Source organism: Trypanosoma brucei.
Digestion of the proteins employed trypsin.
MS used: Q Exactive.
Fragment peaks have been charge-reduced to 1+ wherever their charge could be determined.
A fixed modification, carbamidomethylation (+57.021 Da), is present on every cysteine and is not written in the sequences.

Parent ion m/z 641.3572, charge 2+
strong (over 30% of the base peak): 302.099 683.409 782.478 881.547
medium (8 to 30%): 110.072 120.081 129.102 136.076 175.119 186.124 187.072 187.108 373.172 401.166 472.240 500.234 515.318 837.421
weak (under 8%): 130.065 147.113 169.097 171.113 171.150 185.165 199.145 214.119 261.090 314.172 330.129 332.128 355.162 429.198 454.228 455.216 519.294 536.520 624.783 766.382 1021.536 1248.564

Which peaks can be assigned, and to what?
129.102 y1-H2O
147.113 y1
169.097 int. PA
171.150 int. VV-CO
187.072 b2
199.145 int. VV
302.099 b3
314.172 int. DVV
330.129 int. DDV
373.172 a4
401.166 b4
429.198 int. DDVV
472.240 a5
500.234 b5
515.318 y5
683.409 y7
782.478 y8
881.547 y9

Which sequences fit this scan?
ADDVVVPAGPTIK [0.99]

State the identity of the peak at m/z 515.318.
What appears at m/z 515.318 is y5, namely the last 5 residues (GPTIK), charge 1+.

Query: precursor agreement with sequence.
theoretical_mz=641.3561; error=+1.7 ppm.

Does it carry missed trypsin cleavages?
It has none.

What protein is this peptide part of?
Uncharacterized protein (Tb11.02.4300, Q385C5), residues 37 to 49.